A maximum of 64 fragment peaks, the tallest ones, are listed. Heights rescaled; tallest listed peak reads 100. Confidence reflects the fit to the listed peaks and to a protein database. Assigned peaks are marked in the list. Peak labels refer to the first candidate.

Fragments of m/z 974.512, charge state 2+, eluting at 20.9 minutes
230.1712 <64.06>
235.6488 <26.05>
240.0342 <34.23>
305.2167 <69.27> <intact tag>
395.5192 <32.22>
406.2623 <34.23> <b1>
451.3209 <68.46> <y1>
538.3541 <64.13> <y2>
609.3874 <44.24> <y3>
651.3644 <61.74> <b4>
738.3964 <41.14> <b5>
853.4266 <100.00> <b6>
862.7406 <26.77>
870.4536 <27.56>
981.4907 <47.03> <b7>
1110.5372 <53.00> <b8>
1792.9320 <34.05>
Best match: [TMTpro]-TSSASDQETQASK[TMTpro] [99%]
Molecular formula: C67[13C]14H136N18[15N]4O32
Theoretical neutral mass: 1947.0042 Da
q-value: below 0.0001
Protein match: Serine/threonine-protein kinase MRCK beta (Cdc42bpb, Q7TT50)
Position in protein: 968-980
Species: Mus musculus
Observed mass: 1947.009 Da

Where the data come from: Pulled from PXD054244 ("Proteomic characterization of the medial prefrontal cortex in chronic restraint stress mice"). Sample from Mus musculus. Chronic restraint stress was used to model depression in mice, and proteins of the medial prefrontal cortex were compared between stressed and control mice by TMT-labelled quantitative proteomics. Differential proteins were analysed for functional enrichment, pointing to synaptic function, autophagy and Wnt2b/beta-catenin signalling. Sample conditions: material: medial prefrontal cortex. Proteins were digested with trypsin. Data acquired on Orbitrap Fusion Lumos.